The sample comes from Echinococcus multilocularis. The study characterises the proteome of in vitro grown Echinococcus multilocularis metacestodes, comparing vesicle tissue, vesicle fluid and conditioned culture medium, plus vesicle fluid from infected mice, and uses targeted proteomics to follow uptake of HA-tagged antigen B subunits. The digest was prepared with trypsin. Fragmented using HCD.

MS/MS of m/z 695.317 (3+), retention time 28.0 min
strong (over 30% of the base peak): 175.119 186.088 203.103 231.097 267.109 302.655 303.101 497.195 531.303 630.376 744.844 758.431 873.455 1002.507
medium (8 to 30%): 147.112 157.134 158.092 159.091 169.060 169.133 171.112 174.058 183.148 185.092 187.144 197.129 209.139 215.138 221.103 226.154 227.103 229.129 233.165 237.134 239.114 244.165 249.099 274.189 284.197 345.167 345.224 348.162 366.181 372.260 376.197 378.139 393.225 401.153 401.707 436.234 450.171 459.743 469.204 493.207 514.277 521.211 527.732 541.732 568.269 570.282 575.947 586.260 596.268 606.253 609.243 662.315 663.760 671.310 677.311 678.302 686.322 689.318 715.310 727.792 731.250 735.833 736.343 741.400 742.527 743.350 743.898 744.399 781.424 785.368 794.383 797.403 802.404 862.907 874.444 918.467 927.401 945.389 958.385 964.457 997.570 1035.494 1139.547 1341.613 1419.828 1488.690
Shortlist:
1. TEEHVFSDHEDQVWAVR | probable
Theoretical neutral mass: 2082.9395 Da; Explained intensity: 57%; Cleavages seen: 14 of 16; Protein: WD repeat containing protein 61 (EmuJ_000121900, A0A087VYM8); Protein positions: 267-283; Precursor neutral mass: 2082.929 Da; Residues the ladder does not order: T1-E2, S7-D8
Ions assigned:
y1: 175.12
y2: 274.19
y3: 345.22
y4: 531.30
y5: 630.38
y6: 758.43
y7: 873.46
y8: 1002.51
y9: 1139.55
y9++: 570.28
y11: 1341.61
y11++: 671.31
y12: 1488.69
y12++: 744.84
y13++: 794.38
y14++: 862.91
b2: 231.10
b4: 497.20
b4++: 249.10
b5: 596.27
b6: 743.35
b8: 945.39
b9++: 541.73
b10++: 606.25
b11++: 663.76
b12++: 727.79
y1-NH3: 158.09
y4-NH3: 514.28
y6-NH3: 741.40
y11-H2O++: 662.32
y12-H2O++: 735.83
y12-NH3++: 736.34
y13-H2O++: 785.37
b8-H2O: 927.40
a2: 203.10
a4: 469.20
a5: 568.27
parent-H2O+++: 689.32
AV internal: 171.11
HV-CO internal: 209.14
HV internal: 237.13
EH-CO internal: 239.11
EH internal: 267.11
Imm-W: 159.09